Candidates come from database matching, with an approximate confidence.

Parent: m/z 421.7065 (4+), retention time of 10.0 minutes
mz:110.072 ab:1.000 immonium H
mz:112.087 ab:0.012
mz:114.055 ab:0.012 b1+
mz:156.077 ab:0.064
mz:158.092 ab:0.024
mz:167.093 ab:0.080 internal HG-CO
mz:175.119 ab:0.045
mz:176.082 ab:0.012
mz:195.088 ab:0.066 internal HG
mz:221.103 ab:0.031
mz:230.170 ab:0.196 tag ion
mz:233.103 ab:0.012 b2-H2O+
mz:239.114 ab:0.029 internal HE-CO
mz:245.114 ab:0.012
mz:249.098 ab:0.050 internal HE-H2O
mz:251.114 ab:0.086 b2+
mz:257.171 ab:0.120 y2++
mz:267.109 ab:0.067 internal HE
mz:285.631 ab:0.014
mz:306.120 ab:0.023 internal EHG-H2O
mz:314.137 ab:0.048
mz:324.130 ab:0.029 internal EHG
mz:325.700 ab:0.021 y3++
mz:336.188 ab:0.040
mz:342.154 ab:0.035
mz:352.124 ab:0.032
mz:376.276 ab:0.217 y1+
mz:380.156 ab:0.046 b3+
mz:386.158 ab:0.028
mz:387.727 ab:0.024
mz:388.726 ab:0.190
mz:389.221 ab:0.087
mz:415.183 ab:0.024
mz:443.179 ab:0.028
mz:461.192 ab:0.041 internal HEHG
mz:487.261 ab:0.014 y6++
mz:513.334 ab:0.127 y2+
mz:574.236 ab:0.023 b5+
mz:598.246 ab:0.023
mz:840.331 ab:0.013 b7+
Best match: (+42.01)-AHEHGHEHGHHK(+229.16) [99%]
Chemical formula: C69[13C]4H103N26[15N]O20
Calculated mass: 1682.7977 Da
Precursor error: -0.5 ppm
Explained intensity: 75%
Bond coverage: 9 of 11
Protein's organism: Homo sapiens
Observed mass: 1682.797 Da

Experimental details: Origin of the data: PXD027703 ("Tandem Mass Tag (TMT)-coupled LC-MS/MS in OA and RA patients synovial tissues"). The specimen is from Homo sapiens. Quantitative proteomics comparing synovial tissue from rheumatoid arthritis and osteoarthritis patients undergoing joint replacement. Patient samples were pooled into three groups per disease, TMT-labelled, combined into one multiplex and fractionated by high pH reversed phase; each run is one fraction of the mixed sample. Conditions of this sample: run type: fraction series; material: synovial tissue; mixed groups: rheumatoid arthritis pools and osteoarthritis pools; extract: high pH reversed-phase peptide fraction. Peptides were generated by digestion with trypsin. MS2 spectra: HCD, acquired on Q Exactive.